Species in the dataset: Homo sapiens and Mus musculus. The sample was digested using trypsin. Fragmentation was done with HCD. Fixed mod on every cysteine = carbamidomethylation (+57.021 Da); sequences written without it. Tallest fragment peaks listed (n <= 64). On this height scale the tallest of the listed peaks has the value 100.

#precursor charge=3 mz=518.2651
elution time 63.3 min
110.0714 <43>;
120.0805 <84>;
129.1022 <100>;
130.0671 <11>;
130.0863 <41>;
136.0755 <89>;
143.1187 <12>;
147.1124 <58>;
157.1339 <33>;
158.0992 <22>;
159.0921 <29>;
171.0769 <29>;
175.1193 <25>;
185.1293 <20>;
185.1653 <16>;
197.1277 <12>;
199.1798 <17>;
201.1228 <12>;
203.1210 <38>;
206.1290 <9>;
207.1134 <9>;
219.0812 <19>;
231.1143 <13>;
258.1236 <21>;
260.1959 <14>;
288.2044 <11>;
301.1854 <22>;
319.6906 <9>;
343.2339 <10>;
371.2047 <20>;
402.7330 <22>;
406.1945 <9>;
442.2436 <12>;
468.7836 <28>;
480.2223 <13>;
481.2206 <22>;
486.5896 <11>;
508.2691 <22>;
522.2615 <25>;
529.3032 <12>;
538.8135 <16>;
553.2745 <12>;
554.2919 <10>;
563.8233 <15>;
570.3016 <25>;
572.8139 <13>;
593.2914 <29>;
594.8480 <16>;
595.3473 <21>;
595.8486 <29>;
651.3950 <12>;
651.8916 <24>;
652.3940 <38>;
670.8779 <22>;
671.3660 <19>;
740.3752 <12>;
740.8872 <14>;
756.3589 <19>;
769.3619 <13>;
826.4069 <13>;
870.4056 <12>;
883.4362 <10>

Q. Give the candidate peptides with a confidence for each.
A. {"WAIAQLNYADM(ox)LK": "near certain, 99%"}

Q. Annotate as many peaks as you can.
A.
y1 147.11
y2 260.20
y4 522.26
y5 593.29
y6 756.36
y7 870.41
b2 258.12
b3 371.20
b4 442.24
b5 570.30
y1-H2O 129.10
y1-NH3 130.09
y3-CH4SO 343.23
b5-NH3 553.27
immonium Y 136.08
immonium W 159.09

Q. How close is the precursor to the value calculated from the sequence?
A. The error is -1.3 ppm relative to the theoretical m/z of 518.2658.

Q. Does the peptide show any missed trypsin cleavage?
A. No missed sites.

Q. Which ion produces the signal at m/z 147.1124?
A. m/z 147.1124 is assigned as y1, that is, the last residue (K), charge 1+.

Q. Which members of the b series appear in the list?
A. b2, b3, b4 and b5.